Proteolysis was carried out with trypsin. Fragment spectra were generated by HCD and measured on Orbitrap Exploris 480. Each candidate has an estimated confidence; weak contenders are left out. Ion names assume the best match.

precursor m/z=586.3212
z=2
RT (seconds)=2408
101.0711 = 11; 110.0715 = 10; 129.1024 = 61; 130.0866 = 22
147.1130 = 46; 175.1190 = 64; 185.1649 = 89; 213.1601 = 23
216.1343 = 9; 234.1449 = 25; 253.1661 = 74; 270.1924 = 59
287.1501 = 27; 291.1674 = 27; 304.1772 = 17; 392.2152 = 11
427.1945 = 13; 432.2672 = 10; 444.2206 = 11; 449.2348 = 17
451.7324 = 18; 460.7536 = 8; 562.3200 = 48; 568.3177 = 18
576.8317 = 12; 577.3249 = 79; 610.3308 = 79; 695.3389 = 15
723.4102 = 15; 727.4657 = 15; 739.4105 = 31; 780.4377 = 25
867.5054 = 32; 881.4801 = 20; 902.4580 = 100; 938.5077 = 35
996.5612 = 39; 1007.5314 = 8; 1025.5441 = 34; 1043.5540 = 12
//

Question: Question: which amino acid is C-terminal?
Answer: Lysine, K.

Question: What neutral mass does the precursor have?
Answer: That works out to 1170.628 Da: (m/z − 1.00728) × 2.

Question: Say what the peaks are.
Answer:
- 902.46: y10
- 577.32: parent-H2O++
- 610.33: b6
- 253.17: b2-NH3
- 129.10: y1-H2O
- 270.19: b2
- 562.32: y6
- 147.11: y1
- 938.51: b10
- 1025.54: b11
- 291.17: y3
- 780.44: b8
- 234.14: y2
- 130.09: y1-NH3
- 881.48: b9
- 451.73: y10++
- 449.23: y5
- 723.41: b7
- 392.22: y4
- 216.13: y2-H2O
- 1007.53: b11-H2O
- 460.75: b10-H2O++

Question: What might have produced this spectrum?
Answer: LRPGADLGTGSK
Estimated probability: 90%
Also possible: none found